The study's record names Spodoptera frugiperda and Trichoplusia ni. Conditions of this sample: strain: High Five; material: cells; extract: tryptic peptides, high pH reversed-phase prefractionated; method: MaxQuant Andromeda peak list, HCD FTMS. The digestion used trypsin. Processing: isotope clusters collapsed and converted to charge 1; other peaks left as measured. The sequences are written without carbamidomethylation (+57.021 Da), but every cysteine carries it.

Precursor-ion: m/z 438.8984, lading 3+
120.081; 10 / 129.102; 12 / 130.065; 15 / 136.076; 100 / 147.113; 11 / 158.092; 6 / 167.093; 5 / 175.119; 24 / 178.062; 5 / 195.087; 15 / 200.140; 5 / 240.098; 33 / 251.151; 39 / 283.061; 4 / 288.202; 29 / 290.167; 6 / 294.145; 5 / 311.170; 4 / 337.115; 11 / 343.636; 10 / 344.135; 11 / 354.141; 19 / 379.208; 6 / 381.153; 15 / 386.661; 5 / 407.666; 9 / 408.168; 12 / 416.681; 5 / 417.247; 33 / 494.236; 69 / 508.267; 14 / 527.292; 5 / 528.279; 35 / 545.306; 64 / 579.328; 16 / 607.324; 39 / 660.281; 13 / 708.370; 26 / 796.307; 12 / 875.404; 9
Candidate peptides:
#1 LHQDIYQEIR [confident, 99%]
PTMs: none | Formula: C58H91N17O18 | Calculated mass: 1313.6728 Da | Share of listed intensity explained: 66% | Backbone bonds with an ion: 8 of 9 | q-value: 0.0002 | Observed mass: 1313.673 Da | Residues whose order the peaks leave open: L1-H2
Peak assignments: {"175.12": "y(1)", "288.20": "y(2)", "417.25": "y(3)", "545.31": "y(4)", "708.37": "y(5)", "251.15": "b(2)", "379.21": "b(3)", "494.24": "b(4)", "607.32": "b(5)", "158.09": "y(1)-NH3", "527.29": "y(4)-H2O", "528.28": "y(4)-NH3", "579.33": "a(5)", "381.15": "int HQD", "136.08": "Y immonium"}